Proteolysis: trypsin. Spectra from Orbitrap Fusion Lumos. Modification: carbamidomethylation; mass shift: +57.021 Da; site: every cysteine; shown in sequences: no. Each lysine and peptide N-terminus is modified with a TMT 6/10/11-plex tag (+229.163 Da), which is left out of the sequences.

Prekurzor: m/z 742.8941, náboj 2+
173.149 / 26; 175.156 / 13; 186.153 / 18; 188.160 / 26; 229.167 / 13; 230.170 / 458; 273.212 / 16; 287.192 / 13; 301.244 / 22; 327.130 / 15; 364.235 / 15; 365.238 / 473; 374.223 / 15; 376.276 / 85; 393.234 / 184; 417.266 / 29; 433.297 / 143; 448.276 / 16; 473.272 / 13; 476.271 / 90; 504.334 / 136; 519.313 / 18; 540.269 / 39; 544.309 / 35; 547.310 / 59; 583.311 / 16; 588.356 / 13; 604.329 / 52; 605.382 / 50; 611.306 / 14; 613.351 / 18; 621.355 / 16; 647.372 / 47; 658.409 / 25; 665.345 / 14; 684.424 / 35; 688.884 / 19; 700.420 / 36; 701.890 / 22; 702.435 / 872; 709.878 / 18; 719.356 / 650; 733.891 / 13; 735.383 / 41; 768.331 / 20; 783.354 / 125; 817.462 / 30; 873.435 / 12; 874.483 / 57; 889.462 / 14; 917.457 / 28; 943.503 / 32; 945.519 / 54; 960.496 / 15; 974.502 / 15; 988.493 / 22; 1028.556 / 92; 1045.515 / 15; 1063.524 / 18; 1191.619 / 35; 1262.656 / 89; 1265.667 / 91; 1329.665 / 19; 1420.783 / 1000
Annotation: 230.17 intact tag, 365.24 a1, 376.28 y1, 393.23 b1, 433.30 y2, 476.27 b2-CH4SO, 504.33 y3, 540.27 b2, 547.31 b3-CH4SO, 583.31 a3, 588.36 y4-NH3, 604.33 b4-CH4SO, 605.38 y4, 611.31 b3, 684.42 y5-H2O, 702.44 y5, 719.36 b5-CH4SO, 733.89 parent-H2O++, 783.35 b5, 817.46 y6, 874.48 y7, 917.46 b7-CH4SO, 945.52 y8, 988.49 b8-CH4SO, 1028.56 y9-CH4SO, 1045.52 b9-CH4SO
Match: YM(+15.99)AGDPTAGK
Confidence in the match: high, 99%
Monoisotopic mass: 1483.7747 Da
Share of listed intensity explained: 66%
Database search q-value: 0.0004
Precursor neutral mass: 1483.774 Da
Residues whose order the peaks leave open: none